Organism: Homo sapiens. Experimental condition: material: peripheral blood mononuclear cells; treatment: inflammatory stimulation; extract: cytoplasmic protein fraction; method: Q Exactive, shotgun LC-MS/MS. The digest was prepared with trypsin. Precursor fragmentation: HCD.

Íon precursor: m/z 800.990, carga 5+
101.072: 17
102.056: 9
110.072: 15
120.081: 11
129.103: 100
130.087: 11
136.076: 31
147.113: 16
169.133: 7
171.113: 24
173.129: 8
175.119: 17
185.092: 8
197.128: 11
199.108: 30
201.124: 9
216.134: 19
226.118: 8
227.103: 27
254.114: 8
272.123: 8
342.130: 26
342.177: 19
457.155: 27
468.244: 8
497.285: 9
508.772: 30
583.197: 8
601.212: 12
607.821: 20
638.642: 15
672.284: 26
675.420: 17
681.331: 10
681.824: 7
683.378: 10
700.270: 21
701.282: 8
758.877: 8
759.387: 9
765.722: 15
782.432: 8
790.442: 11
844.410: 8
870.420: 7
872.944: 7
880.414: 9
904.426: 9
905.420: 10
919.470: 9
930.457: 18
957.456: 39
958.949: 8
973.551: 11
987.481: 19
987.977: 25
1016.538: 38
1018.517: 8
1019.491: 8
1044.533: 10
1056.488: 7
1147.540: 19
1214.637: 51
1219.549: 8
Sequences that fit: {"SKPSSPVVSEKEFNLDDN[Deamidated]IPEDDSGVPTPEDAGKSGKK": "55%", "SKPSSPVVSEKEFNLDDNIPEDDSGVPTPEDAGKSGKK at M+1": "35%"}
From protein: SAM and SH3 domain-containing protein 3 (SASH3, O75995)
Protein positions: 34-71
Precursor neutral mass: 3999.914 Da
Peak annotations for the first candidate:
101.072: 17 <n/a>
102.056: 9 <imm. E>
110.072: 15 <n/a>
120.081: 11 <imm. F>
129.103: 100 <y1-18>
130.087: 11 <y1-17>
136.076: 31 <n/a>
147.113: 16 <y1>
169.133: 7 <n/a>
171.113: 24 <n/a>
173.129: 8 <n/a>
175.119: 17 <n/a>
185.092: 8 <n/a>
197.128: 11 <n/a>
199.108: 30 <b2-17>
201.124: 9 <n/a>
216.134: 19 <b2>
226.118: 8 <n/a>
227.103: 27 <n/a>
254.114: 8 <int(PSS-18)>
272.123: 8 <int(PSS)>
342.130: 26 <int(PED)>
342.177: 19 <n/a>
457.155: 27 <int(PEDD)>
468.244: 8 <b13^3+>
497.285: 9 <n/a>
508.772: 30 <y10^2+>
583.197: 8 <n/a>
601.212: 12 <int(PEDDSG)>
607.821: 20 <y12^2+>
638.642: 15 <y19^3+>
672.284: 26 <n/a>
675.420: 17 <y7>
681.331: 10 <n/a>
681.824: 7 <n/a>
683.378: 10 <b7>
700.270: 21 <n/a>
701.282: 8 <n/a>
758.877: 8 <b14^2+>
759.387: 9 <n/a>
765.722: 15 <n/a>
782.432: 8 <b8>
790.442: 11 <y8>
844.410: 8 <y17^2+>
870.420: 7 <n/a>
872.944: 7 <b16^2+>
880.414: 9 <n/a>
904.426: 9 <n/a>
905.420: 10 <n/a>
919.470: 9 <n/a>
930.457: 18 <b17^2+>
957.456: 39 <y19^2+>
958.949: 8 <n/a>
973.551: 11 <n/a>
987.481: 19 <n/a>
987.977: 25 <b18^2+>
1016.538: 38 <y10>
1018.517: 8 <n/a>
1019.491: 8 <n/a>
1044.533: 10 <n/a>
1056.488: 7 <n/a>
1147.540: 19 <n/a>
1214.637: 51 <y12>
1219.549: 8 <n/a>